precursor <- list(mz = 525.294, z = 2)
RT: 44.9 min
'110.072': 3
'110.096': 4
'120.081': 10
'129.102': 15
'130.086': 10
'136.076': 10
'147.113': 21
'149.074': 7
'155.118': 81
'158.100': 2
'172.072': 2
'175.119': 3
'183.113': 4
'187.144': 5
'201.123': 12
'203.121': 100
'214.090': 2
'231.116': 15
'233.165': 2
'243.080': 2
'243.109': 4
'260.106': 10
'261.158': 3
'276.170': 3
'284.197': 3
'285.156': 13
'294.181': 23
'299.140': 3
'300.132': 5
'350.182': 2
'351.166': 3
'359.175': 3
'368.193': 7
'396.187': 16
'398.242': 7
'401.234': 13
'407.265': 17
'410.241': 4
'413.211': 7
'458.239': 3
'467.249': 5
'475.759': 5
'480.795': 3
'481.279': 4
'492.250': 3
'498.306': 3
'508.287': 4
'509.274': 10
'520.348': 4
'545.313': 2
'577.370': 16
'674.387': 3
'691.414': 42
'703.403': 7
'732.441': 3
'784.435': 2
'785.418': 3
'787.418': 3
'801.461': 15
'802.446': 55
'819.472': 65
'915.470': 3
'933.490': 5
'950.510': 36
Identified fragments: imm. F (120.081), y1-H2O (129.102), y1-NH3 (130.086), y1 (147.113), internal NG (172.072), a2 (203.121), b2 (231.116), internal LF-CO (233.165), internal QN (243.109), internal MQ (260.106), internal LF (261.158), y2-H2O (276.170), internal GLL (284.197), internal NGL (285.156), y2 (294.181), internal QNG (300.132), b3 (359.175), internal NGLL (398.242), y3 (407.265), y7++ (410.241), internal QNGL (413.211), y8-NH3++ (467.249), y8++ (475.759), y4 (520.348), y5 (577.370), y6-NH3 (674.387), y6 (691.414), y7-NH3 (802.446), y7 (819.472), y8-NH3 (933.490), y8 (950.510)
Leading candidate: VMQNGLLFK
Conf.: near certain
Other candidates: -
PTMs: none
Calculated mass: 1048.5739 Da
Share of listed intensity explained: 68%
Protein: Glycerol-3-phosphate dehydrogenase 1-like protein (Gpd1l, Q3ULJ0)
Position in protein: 172-180
Protein's organism: Mus musculus
Neutral mass: 1048.573 Da

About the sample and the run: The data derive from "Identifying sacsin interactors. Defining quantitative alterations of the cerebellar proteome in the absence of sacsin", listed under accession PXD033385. The study's record names Homo sapiens and Mus musculus. The digesting enzyme was trypsin. Peptides were fragmented with HCD.